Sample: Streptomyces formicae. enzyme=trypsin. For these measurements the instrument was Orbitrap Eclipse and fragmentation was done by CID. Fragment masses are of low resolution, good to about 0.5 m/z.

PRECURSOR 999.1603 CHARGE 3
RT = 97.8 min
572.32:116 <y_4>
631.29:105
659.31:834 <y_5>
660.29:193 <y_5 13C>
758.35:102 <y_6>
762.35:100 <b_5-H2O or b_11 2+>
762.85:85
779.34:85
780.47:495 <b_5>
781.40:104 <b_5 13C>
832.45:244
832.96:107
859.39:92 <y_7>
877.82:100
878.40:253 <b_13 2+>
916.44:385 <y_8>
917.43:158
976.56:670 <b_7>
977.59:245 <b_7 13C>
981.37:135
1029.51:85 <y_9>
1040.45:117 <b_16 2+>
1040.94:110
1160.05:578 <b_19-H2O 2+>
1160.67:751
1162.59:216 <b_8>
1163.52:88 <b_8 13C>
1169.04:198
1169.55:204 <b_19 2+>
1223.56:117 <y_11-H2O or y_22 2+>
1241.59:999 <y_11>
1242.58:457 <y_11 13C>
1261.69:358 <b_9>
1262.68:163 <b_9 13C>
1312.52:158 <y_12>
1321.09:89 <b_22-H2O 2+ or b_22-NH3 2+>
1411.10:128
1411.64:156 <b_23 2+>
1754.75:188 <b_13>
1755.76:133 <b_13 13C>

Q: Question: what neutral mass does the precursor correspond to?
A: Evaluating 3 × (m/z − 1.00728) gives 2994.459 Da.

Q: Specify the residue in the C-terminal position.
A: R, arginine.

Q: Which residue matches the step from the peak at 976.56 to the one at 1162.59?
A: The gap amounts to 186.03; the matching residue is tryptophan (W) at residue mass 186.08.

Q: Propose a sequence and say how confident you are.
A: [+304.2071]-FVTGAPVWVDM[+15.9949]C[+57.0215]APDLGTVSSFYR
Posterior probability: 99%

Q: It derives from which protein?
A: Putative hydroxylase (KY5_7069, A0A291QKN3), residues 6 to 29.

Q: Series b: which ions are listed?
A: b5, b7, b8, b9, b13, b16, b19 and b23.